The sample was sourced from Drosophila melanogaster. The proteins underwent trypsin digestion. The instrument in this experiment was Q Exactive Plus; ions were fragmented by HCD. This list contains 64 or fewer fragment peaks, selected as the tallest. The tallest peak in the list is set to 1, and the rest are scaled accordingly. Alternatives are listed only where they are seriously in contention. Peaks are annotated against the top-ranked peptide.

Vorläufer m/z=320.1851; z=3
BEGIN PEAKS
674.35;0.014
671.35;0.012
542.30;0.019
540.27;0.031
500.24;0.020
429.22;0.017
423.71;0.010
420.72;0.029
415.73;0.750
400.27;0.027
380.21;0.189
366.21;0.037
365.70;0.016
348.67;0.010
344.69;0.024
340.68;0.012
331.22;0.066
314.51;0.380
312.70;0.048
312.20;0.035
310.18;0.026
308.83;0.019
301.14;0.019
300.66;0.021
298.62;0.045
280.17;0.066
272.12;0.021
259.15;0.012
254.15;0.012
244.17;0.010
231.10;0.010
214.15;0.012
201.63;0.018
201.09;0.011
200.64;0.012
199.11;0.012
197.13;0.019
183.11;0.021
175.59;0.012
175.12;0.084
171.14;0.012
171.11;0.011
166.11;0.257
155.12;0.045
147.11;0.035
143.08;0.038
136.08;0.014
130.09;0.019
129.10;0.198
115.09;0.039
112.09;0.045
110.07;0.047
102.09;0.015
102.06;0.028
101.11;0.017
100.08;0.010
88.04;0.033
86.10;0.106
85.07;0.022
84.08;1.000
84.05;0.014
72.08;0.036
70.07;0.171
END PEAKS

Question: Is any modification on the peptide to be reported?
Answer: No, there is none to report.

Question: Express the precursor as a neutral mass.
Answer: The m/z less the proton mass (1.00728), all multiplied by 3, is 957.533 Da.

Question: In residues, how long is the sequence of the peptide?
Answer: Its length is 8 residues.

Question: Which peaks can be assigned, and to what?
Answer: 175.12 (y1), 331.22 (y2), 166.11 (y2++), 280.17 (y4++), 344.69 (y5++), 380.21 (y6++), 415.73 (y7++), 429.22 (y3-NH3), 542.30 (y4-NH3), 671.35 (y5-NH3), 183.11 (b2-NH3), 254.15 (b3-NH3), 101.11 (a1), 314.51 (parent-NH3+++), 115.09 (internal-AA-CO), 143.08 (internal-AA), 201.09 (internal-AE), 272.12 (internal-AAE), 84.05 (imm(E-H2O)), 84.08 (imm(K-NH3)), 86.10 (imm(L/I)), 88.04 (imm(D)), 102.06 (imm(E)), 112.09 (imm(R-NH3))

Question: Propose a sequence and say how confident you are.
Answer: KAAELDRR
ID confidence: confident, 99%

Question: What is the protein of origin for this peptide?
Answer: Secretory carrier-associated membrane protein (Scamp, Q9NHD7), residues 106 to 113.

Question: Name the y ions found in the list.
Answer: y1, y2, y4, y5, y6 and y7.